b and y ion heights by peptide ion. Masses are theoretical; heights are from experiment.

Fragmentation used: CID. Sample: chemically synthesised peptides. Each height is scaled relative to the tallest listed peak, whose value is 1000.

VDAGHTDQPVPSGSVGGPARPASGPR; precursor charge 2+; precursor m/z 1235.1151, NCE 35
584.315 = 40 <y6>
696.295 = 30 <b7>
725.381 = 10 <y16++>
823.442 = 20 <y18++>
824.353 = 20 <b8>
887.471 = 530 <y19++>
944.985 = 10 <y20++>
1020.474 = 20 <b10>
1064.038 = 10 <y22++>
1092.549 = 10 <y23++>
1128.067 = 1000 <y24++>
1204.559 = 10 <b12>
1449.756 = 20 <y16>
1773.935 = 30 <y19>

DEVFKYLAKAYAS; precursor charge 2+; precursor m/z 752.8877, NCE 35
245.077 = 510 <b2>
305.663 = 90 <y6++>
340.150 = 80 <y3>
344.145 = 560 <b3>
391.690 = 60 <b6++>
411.187 = 70 <y4>
443.737 = 20 <y8++>
448.232 = 10 <b7++>
483.750 = 20 <b8++>
491.214 = 320 <b4>
507.785 = 70 <y9++>
539.282 = 530 <y5>
547.798 = 60 <b9++>
581.319 = 350 <y10++>
583.316 = 220 <b10++>
610.320 = 560 <y6>
619.309 = 230 <b5>
630.853 = 660 <y11++>
664.848 = 390 <b11++>
695.374 = 830 <y12++>
700.366 = 360 <b12++>
723.404 = 530 <y7>
782.372 = 500 <b6>
886.467 = 1000 <y8>
895.456 = 660 <b7>
966.493 = 920 <b8>
1014.562 = 490 <y9>
1094.588 = 430 <b9>
1161.630 = 310 <y10>
1165.625 = 450 <b10>
1260.699 = 50 <y11>
1328.688 = 60 <b11>
1399.726 = 10 <b12>

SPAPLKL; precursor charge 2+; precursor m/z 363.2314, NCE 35
132.102 = 120 <y1>
185.092 = 600 <b2>
235.670 = 60 <y4++>
256.129 = 640 <b3>
260.197 = 100 <y2>
271.189 = 460 <y5++>
297.684 = 50 <b6++>
319.715 = 870 <y6++>
353.182 = 20 <b4>
373.281 = 50 <y3>
466.266 = 150 <b5>
470.334 = 1000 <y4>
541.371 = 930 <y5>
594.361 = 220 <b6>
638.424 = 20 <y6>

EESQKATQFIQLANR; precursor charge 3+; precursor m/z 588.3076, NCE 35
175.119 = 60 <y1>
259.092 = 30 <b2>
289.162 = 170 <y2>
301.174 = 90 <y5++>
346.124 = 20 <b3>
357.716 = 80 <y6++>
360.199 = 600 <y3>
387.685 = 60 <b7++>
431.251 = 140 <y7++>
451.714 = 110 <b8++>
473.283 = 570 <y4>
474.183 = 220 <b4>
495.280 = 110 <y8++>
525.249 = 200 <b9++>
545.804 = 100 <y9++>
581.322 = 20 <y10++>
601.342 = 1000 <y5>
602.278 = 440 <b5>
645.370 = 410 <y11++>
673.315 = 40 <b6>
702.362 = 350 <b12++>
709.399 = 40 <y12++>
714.426 = 200 <y6>
737.880 = 180 <b13++>
752.915 = 300 <y13++>
774.363 = 70 <b7>
794.902 = 40 <b14++>
817.436 = 60 <y14++>
861.494 = 180 <y7>
902.421 = 50 <b8>
1049.490 = 50 <b9>
1162.574 = 30 <b10>

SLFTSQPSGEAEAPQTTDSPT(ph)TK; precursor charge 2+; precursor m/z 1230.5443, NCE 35
429.174 = 20 <y3>
449.239 = 20 <b4>
526.227 = 40 <y4>
536.271 = 20 <b5>
613.259 = 80 <y5>
613.769 = 20 <y11++>
664.330 = 140 <b6>
728.286 = 50 <y6>
761.383 = 10 <b7>
829.334 = 40 <y7>
848.415 = 30 <b8>
850.357 = 40 <y16++>
898.883 = 70 <y17++>
905.436 = 30 <b9>
930.382 = 80 <y8>
962.912 = 30 <y18++>
1006.428 = 60 <y19++>
1034.479 = 130 <b10>
1056.952 = 10 <y20++>
1058.440 = 30 <y9>
1105.516 = 80 <b11>
1130.486 = 120 <y21++>
1155.493 = 1000 <y10>
1187.028 = 70 <y22++>
1305.596 = 340 <b13>
1355.573 = 40 <y12>
1426.610 = 200 <y13>
1530.707 = 40 <b15>
1555.652 = 20 <y14>
1612.674 = 100 <y15>
1631.755 = 40 <b16>
1699.706 = 90 <y16>
1732.802 = 20 <b17>
1796.759 = 710 <y17>
1847.829 = 50 <b18>
1934.861 = 100 <b19>

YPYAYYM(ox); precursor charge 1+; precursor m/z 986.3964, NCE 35
329.117 = 110 <y2>
424.187 = 80 <b3>
492.180 = 140 <y3>
495.224 = 420 <b4>
563.217 = 130 <y4>
658.287 = 830 <b5>
726.280 = 90 <y5>
821.350 = 1000 <b6>
823.333 = 130 <y6>

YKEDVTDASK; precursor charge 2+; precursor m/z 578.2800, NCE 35
234.145 = 20 <y2>
292.166 = 210 <b2>
305.182 = 110 <y3>
420.209 = 30 <y4>
421.208 = 120 <b3>
496.748 = 240 <y9++>
521.257 = 130 <y5>
536.235 = 80 <b4>
620.325 = 120 <y6>
635.304 = 70 <b5>
735.352 = 270 <y7>
736.351 = 90 <b6>
851.378 = 160 <b7>
864.395 = 1000 <y8>
922.415 = 30 <b8>
992.490 = 20 <y9>
1009.447 = 50 <b9>

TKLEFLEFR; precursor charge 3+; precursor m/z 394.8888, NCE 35
175.119 = 30 <y1>
226.119 = 30 <y3++>
230.150 = 50 <b2>
282.661 = 260 <y4++>
310.176 = 190 <b5++>
322.187 = 300 <y2>
356.195 = 130 <y5++>
366.718 = 690 <b6++>
431.239 = 200 <b7++>
451.230 = 1000 <y3>
472.277 = 80 <b4>
477.258 = 120 <y7++>
541.306 = 40 <y8++>
564.314 = 170 <y4>
619.345 = 310 <b5>
711.382 = 20 <y5>
732.429 = 60 <b6>

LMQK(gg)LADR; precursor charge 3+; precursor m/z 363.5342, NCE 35
175.119 = 1000 <y1>
181.095 = 70 <y3++>
237.637 = 110 <y4++>
245.132 = 360 <b2>
290.146 = 610 <y2>
308.168 = 260 <b4++>
358.706 = 20 <y5++>
361.183 = 10 <y3>
373.190 = 180 <b3>
400.228 = 470 <b6++>
422.735 = 700 <y6++>
457.742 = 270 <b7++>
474.267 = 660 <y4>
488.256 = 800 <y7++>
615.328 = 140 <b4>
728.412 = 50 <b5>

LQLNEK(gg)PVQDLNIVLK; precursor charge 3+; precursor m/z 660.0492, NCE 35
242.150 = 260 <b2>
260.197 = 40 <y2>
355.234 = 120 <b3>
359.265 = 60 <y3>
420.732 = 20 <b6++>
469.277 = 60 <b4>
471.785 = 50 <y8++>
472.349 = 60 <y4>
518.793 = 50 <b8++>
521.319 = 20 <y9++>
569.845 = 540 <y10++>
582.822 = 50 <b9++>
586.392 = 110 <y5>
598.320 = 120 <b5>
640.336 = 70 <b10++>
690.914 = 200 <y11++>
696.878 = 30 <b11++>
699.476 = 110 <y6>
753.899 = 20 <b12++>
755.435 = 150 <y12++>
810.441 = 40 <b13++>
812.457 = 380 <y13++>
814.503 = 300 <y7>
840.457 = 280 <b6>
859.975 = 200 <b14++>
868.999 = 1000 <y14++>
916.517 = 70 <b15++>
933.028 = 30 <y15++>
937.510 = 120 <b7>
942.562 = 300 <y8>
1036.579 = 60 <b8>
1041.630 = 30 <y9>
1138.683 = 200 <y10>

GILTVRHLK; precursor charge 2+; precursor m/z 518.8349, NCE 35
147.113 = 20 <y1>
171.113 = 100 <b2>
260.197 = 140 <y2>
284.197 = 80 <b3>
326.716 = 10 <y5++>
377.240 = 320 <y6++>
385.245 = 80 <b4>
389.240 = 280 <b7++>
397.256 = 130 <y3>
433.782 = 1000 <y7++>
445.782 = 730 <b8++>
484.313 = 20 <b5>
490.324 = 70 <y8++>
553.357 = 230 <y4>
640.414 = 210 <b6>
652.425 = 310 <y5>
753.473 = 590 <y6>
777.473 = 450 <b7>
866.557 = 300 <y7>
890.557 = 490 <b8>